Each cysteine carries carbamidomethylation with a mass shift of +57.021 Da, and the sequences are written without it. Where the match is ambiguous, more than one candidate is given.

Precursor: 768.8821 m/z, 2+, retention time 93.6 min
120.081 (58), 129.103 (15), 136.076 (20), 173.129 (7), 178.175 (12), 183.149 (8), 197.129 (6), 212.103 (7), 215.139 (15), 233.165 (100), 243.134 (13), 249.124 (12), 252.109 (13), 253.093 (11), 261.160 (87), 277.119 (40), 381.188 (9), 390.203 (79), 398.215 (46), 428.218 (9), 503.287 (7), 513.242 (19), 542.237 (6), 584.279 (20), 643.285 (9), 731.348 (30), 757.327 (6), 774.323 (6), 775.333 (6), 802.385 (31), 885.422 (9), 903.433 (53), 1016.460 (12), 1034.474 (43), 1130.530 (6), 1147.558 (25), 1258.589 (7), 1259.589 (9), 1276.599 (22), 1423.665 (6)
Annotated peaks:
imm F 120.081
y1-H2O 129.103
internal-EL-CO 215.139
a2 233.165
internal-EL 243.134
internal-FE-CO 249.124
internal-HN 252.109
internal-DH 253.093
b2 261.160
internal-FE 277.119
y3-NH3 381.188
b3 390.203
y3 398.215
b4 503.287
y4 513.242
y5 584.279
y6 731.348
y7 802.385
y8-H2O 885.422
y8 903.433
y9-H2O 1016.460
y9 1034.474
y10-NH3 1130.530
y10 1147.558
b11-H2O 1258.589
b11-H2O iso1 1259.589
b11 1276.599
y12 1423.665
Potential peptides:
#1 IFELMTAFADHNK, 99%
Modifications: none; Precursor mass error: +3.5 ppm; Cleavages seen: 11 of 12; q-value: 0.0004; Residues whose order the peaks leave open: N12-K13

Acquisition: Digested with trypsin. Instrument: Orbitrap Fusion Lumos, HCD.